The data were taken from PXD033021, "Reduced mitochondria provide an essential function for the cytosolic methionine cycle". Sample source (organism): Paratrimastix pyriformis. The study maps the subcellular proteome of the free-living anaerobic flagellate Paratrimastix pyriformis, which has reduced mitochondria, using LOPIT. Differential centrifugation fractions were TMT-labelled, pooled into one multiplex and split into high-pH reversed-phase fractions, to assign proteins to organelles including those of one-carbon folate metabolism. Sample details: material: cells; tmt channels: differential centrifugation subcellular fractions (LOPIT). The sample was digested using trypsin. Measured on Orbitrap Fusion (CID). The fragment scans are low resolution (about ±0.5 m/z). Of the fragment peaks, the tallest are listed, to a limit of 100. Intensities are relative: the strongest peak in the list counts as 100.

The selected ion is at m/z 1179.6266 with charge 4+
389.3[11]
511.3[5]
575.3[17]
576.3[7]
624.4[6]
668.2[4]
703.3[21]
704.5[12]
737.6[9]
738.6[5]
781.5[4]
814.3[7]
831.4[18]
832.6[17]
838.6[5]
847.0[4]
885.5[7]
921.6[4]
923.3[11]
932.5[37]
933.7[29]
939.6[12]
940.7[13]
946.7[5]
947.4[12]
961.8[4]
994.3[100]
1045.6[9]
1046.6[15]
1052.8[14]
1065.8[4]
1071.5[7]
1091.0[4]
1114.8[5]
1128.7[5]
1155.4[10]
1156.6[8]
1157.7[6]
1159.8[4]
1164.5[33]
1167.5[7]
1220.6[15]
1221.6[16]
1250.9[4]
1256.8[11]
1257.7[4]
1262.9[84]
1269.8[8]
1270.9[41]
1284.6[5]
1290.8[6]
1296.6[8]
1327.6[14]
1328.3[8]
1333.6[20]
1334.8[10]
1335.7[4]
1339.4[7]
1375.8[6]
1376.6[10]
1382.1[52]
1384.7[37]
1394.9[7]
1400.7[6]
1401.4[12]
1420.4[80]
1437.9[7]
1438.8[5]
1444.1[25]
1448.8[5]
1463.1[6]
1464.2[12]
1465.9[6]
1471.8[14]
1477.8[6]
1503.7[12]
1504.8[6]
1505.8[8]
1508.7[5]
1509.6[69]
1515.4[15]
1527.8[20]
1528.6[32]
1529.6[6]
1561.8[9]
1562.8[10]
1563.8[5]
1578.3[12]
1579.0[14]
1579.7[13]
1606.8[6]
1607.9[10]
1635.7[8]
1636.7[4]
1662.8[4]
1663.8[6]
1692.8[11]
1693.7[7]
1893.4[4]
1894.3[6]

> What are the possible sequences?
- [TMT6plex]-APILITTPMVQSM[Oxidation]K[TMT6plex]PGSVIVDLASETGGNC[Carbamidomethyl]QLTQQGETIR [0.85]
- [TMT6plex]-APILITTPM[Oxidation]VQSMK[TMT6plex]PGSVIVDLASETGGNC[Carbamidomethyl]QLTQQGETIR [0.15]

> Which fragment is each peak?
y3 389.3 | b3 511.3 | y5 575.3 | y5 13C 576.3 | b4 624.4 | y6 703.3 | b5 737.6 | b5 13C 738.6 | y14^2 781.5 | y7-NH3 814.3 | y7 831.4 | b6 838.6 | b7-H2O 921.6 | y8 932.5 | b7 939.6 | y9 1045.6 | b19^2 1220.6 | b20^2 1269.8 | y11 1333.6 | b11 1394.9 | b25^2 1527.8 | y14 1561.8 | y14 13C 1562.8 | b26^2 1578.3 | y15 1662.8